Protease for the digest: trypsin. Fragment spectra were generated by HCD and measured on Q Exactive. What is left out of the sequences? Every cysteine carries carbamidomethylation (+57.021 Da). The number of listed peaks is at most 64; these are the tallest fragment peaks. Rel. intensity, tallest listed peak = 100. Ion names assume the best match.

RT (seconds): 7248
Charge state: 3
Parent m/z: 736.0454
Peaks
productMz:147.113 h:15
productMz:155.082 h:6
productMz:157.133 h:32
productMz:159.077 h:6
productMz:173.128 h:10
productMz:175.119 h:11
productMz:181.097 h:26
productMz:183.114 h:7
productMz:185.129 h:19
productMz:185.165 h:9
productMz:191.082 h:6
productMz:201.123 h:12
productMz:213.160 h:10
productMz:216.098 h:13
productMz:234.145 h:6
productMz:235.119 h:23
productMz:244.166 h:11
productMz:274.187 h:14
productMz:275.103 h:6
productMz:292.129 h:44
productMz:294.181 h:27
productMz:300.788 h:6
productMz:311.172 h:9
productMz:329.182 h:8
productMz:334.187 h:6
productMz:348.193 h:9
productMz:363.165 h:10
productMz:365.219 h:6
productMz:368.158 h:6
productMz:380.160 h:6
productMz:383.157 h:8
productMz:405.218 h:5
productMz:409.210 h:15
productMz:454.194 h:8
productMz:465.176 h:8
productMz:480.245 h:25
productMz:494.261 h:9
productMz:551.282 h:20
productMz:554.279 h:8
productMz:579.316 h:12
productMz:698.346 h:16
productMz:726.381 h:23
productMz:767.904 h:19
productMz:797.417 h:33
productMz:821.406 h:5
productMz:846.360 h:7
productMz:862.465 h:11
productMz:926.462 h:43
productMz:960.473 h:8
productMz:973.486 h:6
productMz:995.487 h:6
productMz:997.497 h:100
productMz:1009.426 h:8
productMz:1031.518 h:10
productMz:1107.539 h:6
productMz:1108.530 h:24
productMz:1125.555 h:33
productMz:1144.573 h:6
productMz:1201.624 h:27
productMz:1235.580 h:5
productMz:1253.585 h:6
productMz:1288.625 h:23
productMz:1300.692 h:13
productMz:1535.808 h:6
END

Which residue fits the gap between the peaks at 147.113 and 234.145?
The separation is 87.032, consistent with serine (S) at residue mass 87.032.

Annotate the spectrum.
m/z 147.113: y1
m/z 173.128: a2
m/z 183.114: b2-H2O
m/z 201.123: b2
m/z 234.145: y2
m/z 311.172: b3-H2O
m/z 329.182: b3
m/z 334.187: PHV internal
m/z 494.261: y4
m/z 551.282: y5
m/z 698.346: y6
m/z 767.904: y14++
m/z 797.417: y7
m/z 960.473: y8
m/z 1031.518: y9
m/z 1201.624: y11
m/z 1300.692: y12

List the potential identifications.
{"ISQVEDPHVGLAYVFGPYSK": "99%"}
Likely also present: ALYQAEAFVADFK/2 at m/z 736.88, with b2 185.129, y2 294.181, b3 348.193, y3 409.210, y4 480.245, y5 579.316, y6 726.381, y8 926.462, y9 997.497, y10 1125.555, y11 1288.625